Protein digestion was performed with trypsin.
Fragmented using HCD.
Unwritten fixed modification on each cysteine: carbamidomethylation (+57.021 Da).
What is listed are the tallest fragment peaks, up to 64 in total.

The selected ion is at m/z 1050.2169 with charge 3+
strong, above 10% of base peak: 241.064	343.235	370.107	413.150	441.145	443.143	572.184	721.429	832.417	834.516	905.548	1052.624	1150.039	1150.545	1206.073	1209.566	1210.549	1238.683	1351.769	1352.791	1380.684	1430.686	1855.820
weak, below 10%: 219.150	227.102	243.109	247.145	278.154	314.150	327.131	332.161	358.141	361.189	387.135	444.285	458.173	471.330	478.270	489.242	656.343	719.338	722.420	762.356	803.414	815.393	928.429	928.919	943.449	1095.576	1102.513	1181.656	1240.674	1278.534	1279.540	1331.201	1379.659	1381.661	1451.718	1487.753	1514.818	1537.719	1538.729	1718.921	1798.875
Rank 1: VFNQTEIKPEMIGFYLGEFAISYKPVK (0.99)
Formula: C150H226N32O40S
Precursor error: -2.1 ppm
Cleavages seen: 17 of 26
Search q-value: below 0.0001
Residues whose order the peaks leave open: V1-F2, T5-E6, K8-I12, S22-Y23, P25-K27
Assignments: 219.15: a2; 247.15: b2; 343.24: y3; 358.14: PEM internal; 361.19: b3; 471.33: y4; 489.24: b4; 719.34: b6; 721.43: y6; 815.39: b7-NH3; 832.42: b7; 834.52: y7; 905.55: y8; 1052.62: y9; 1181.66: y10; 1238.68: y11; 1351.77: y12; 1487.75: b13; 1514.82: y13; 1718.92: y15